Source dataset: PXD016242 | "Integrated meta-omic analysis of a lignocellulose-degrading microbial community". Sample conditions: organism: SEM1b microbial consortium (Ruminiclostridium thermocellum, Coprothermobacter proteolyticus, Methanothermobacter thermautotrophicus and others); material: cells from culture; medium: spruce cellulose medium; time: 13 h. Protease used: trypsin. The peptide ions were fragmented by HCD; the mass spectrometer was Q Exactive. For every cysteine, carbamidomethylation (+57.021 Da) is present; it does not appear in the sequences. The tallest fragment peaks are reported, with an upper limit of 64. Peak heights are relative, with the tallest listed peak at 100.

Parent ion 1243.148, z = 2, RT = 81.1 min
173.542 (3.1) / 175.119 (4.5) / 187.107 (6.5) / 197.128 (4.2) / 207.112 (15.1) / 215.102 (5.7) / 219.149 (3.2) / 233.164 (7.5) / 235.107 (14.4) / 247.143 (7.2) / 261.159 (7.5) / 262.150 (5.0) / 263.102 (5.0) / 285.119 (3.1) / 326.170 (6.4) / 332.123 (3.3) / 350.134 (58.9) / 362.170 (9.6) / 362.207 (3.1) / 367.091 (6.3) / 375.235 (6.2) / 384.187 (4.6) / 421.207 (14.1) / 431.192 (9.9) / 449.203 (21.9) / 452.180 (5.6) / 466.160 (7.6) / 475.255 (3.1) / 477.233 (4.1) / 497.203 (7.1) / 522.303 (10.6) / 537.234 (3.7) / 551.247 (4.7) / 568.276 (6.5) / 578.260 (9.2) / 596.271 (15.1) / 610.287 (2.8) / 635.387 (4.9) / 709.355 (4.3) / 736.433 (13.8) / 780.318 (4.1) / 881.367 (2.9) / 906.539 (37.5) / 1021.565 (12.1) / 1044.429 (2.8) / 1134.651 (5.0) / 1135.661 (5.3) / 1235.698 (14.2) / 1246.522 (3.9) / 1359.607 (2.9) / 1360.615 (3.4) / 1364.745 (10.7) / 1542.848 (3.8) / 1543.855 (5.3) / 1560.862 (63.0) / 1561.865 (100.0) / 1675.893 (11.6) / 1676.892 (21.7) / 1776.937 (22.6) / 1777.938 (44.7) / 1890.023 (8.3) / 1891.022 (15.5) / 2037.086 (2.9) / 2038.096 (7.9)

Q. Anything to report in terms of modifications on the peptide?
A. No modifications to list.

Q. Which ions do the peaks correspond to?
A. 175.119 = y1; 187.107 = int. DV-CO; 197.128 = int. PV; 207.112 = a2; 215.102 = int. DV; 219.149 = int. VF-CO; 233.164 = int. FI-CO; 235.107 = b2; 247.143 = int. VF; 261.159 = int. FI; 262.150 = y2; 263.102 = int. FD; 326.170 = int. PVE; 332.123 = b3-H2O; 350.134 = b3; 362.170 = int. FDV; 362.207 = int. FIT; 375.235 = y3; 421.207 = a4; 431.192 = b4-H2O; 449.203 = b4; 475.255 = int. DVFI; 477.233 = int. FITD; 522.303 = y4; 568.276 = a5; 578.260 = b5-H2O; 596.271 = b5; 635.387 = y5; 709.355 = b6; 736.433 = y6; 906.539 = y8; 1021.565 = y9; 1134.651 = y10; 1135.661 = y10 iso1; 1235.698 = y11; 1364.745 = y12; 1542.848 = y14-H2O; 1543.855 = y14-H2O iso1; 1560.862 = y14; 1561.865 = y14 iso1; 1675.893 = y15; 1676.892 = y15 iso1; 1776.937 = y16; 1777.938 = y16 iso1; 1890.023 = y17; 1891.022 = y17 iso1; 2037.086 = y18

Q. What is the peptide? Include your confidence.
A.
1) SFDVFITDPVETIDGITLFLSR	99%

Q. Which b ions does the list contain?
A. b2, b3, b4, b5 and b6.

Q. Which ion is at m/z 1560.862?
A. m/z 1560.862 corresponds to y14, i.e. the last 14 residues (PVETIDGITLFLSR), charge 1+.

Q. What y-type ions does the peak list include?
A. y1, y2, y3, y4, y5, y6, y8, y9, y10, y11, y12, y14, y15, y16, y17 and y18.